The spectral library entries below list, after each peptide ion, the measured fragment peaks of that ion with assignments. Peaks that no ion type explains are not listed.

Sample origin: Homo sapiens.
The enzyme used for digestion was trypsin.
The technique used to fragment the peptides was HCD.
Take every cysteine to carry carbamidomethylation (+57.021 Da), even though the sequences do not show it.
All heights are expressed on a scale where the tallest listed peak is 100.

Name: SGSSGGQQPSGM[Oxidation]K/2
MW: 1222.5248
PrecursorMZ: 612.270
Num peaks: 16
117.066 37 a2
129.102 27 y1-H2O
145.061 100 b2
147.113 30 y1
186.087 33 internal GQ
204.097 19 a3
214.082 90 b3-H2O
232.093 54 b3
287.171 19 y3-CH4SO
294.150 18 y2
301.114 45 b4-H2O
330.140 24 internal SGGQ
351.169 38 y3
358.139 17 b5-H2O
374.204 19 y4-CH4SO
438.202 27 y4
Confidence: almost certain

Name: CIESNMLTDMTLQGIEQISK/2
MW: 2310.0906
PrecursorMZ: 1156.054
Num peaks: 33
129.103 14 y1-H2O
133.043 11 a1
147.113 11 y1
216.135 7 y2-H2O
234.145 32 y2
246.128 100 a2
274.122 51 b2
331.125 8 internal ESN
347.229 17 y3
403.164 43 b3
428.215 8 internal QGIE
462.167 7 internal ESNM
472.187 8 b4-H2O
475.289 18 y4
490.198 9 b4
586.230 8 b5-H2O
587.216 11 b5-NH3
604.240 12 b5
604.330 33 y5
717.415 9 y6
718.255 21 b6-NH3
735.280 28 b6
774.437 61 y7
885.468 24 y8-NH3
902.496 23 y8
1015.580 23 y9
1116.629 28 y10
1247.666 18 y11
1362.699 28 y12
1463.744 59 y13
1576.831 33 y14
1707.870 12 y15
1908.928 11 y17
Confidence: almost certain